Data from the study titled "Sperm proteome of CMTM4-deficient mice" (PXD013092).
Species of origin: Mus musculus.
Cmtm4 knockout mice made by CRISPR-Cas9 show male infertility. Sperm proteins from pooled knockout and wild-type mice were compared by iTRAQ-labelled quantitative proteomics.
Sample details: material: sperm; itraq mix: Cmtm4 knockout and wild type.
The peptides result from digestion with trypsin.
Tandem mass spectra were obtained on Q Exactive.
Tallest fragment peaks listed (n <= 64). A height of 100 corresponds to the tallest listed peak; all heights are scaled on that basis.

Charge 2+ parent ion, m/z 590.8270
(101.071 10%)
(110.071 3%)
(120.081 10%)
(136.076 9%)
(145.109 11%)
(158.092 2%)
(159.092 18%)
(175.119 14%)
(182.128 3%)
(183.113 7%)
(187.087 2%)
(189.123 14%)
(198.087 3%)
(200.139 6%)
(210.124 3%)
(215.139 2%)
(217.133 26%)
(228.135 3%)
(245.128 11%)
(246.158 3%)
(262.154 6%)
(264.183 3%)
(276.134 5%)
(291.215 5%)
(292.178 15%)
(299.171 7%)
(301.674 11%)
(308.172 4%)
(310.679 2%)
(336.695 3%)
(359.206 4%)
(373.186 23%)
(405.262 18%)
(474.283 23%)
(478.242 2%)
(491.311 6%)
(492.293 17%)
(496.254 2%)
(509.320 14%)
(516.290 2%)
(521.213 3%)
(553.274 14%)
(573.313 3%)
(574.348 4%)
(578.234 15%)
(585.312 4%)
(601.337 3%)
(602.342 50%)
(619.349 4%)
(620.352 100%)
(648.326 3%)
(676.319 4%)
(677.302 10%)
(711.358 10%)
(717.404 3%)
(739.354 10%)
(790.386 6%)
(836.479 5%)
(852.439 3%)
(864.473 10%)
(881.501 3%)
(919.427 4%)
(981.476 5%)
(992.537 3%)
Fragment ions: immonium Q 101.071 | immonium F 120.081 | intact tag 145.109 | y2+ 189.123 | int QV-CO 200.139 | int PF-CO 217.133 | int QV 228.135 | int PF 245.128 | a1+ 264.183 | int FQ 276.134 | b1+ 292.178 | y3-H2O+ 299.171 | int QPF 373.186 | b2+ 405.262 | b3-H2O+ 474.283 | b3+ 492.293 | b4-H2O+ 602.342 | b4+ 620.352 | b5+ 717.404 | a6+ 836.479 | b6+ 864.473 | b7+ 992.537
Candidate peptides: {"(itraq4)-FLSQPFQVA": 0.99}
Calculated mass: 1179.6410 Da
Precursor error: -1.3 ppm
Matched intensity: 61%
Cleavages seen: 7 of 8
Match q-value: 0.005
From protein: ATP synthase F(1) complex catalytic subunit beta, mitochondrial (Atp5f1b, P56480)
Protein positions: 463-471
Specificity: one end was not made by the enzyme
Order not shown by the fragments: V8-A9